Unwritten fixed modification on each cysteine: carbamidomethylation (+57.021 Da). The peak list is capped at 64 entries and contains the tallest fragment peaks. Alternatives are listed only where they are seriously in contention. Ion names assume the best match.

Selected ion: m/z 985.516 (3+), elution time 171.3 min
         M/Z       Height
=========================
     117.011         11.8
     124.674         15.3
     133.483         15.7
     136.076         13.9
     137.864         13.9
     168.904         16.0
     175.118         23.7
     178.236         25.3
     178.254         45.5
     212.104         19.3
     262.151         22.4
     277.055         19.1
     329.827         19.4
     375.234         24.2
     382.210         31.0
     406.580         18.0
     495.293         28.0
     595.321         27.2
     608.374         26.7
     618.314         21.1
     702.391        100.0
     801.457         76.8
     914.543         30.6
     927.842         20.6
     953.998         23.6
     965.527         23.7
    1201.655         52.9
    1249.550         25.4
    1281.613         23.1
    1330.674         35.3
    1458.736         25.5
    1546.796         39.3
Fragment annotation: y1+ +R = 175.118 | y2+ +S = 262.151 | y3+ +L = 375.234 | y6+ +QQA = 702.391 | y7+ +V = 801.457 | y8+ +L = 914.543 | y11+ +SEA = 1201.655 | y12+ +E = 1330.674 | y14+ +DT = 1546.796 | b2+ +NP = 212.104 | b4+ +AV = 382.210 | b5+ +L = 495.293 | b6+ +I = 608.374 | b9+ +LDE = 965.527
Call: NPAVLILDEATSALDTESEALVQQALSR [secure, 99%]
Modified residues: none; Elemental formula: C126H212N34O47; Calculated mass: 2953.5244 Da; Matched intensity: 58%; Cleavages seen: 14 of 27; Protein match: ABC-type antigen peptide transporter (haf-2, O02086); Residues: 682-709; Taxon: Caenorhabditis elegans; Precursor neutral mass: 2953.526 Da

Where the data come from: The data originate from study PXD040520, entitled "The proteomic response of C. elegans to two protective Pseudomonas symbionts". The sample comes from Caenorhabditis elegans. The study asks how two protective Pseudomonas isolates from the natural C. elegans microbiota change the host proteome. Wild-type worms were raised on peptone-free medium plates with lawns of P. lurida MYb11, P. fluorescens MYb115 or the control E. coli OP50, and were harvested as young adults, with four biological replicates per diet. Sample details: material: whole body; genotype: wild type; treatment: Escherichia coli OP50 (control); time: 12 h post L4 (young adult); medium: peptone-free medium plates. Peptides were produced with trypsin as the protease. MS2 spectra: HCD, acquired on Orbitrap Fusion Lumos.